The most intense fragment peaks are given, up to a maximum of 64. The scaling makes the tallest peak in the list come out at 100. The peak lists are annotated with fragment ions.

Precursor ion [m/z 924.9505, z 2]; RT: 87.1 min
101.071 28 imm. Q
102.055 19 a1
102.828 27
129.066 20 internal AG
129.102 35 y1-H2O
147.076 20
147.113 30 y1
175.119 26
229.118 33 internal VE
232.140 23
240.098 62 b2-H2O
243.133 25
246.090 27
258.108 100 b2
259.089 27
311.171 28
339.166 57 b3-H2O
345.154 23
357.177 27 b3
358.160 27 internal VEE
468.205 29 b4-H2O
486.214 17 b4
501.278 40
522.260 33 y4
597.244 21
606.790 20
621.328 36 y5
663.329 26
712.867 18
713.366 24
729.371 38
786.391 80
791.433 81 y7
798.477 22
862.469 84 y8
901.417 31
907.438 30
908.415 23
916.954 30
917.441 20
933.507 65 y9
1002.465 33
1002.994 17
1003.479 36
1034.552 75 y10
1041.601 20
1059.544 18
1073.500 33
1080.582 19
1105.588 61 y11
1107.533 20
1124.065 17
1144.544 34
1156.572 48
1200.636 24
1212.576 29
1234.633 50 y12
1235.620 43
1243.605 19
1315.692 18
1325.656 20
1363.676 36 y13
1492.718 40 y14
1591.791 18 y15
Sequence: EQVEEEATAAGIVDM(+15.99)IK
Estimated confidence: 99%
Not ruled out: none found
Mods: oxidation on M15
Theoretical neutral mass: 1847.8823 Da
Bonds covered: 12 of 16
Order not shown by the fragments: E1-Q2, G11-I12, D14-I16

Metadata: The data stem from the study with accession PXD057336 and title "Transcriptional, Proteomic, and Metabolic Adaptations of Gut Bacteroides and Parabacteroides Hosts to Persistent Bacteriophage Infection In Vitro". The proteins had been digested by trypsin. Instrument: Orbitrap Exploris 480 (fragmentation by HCD).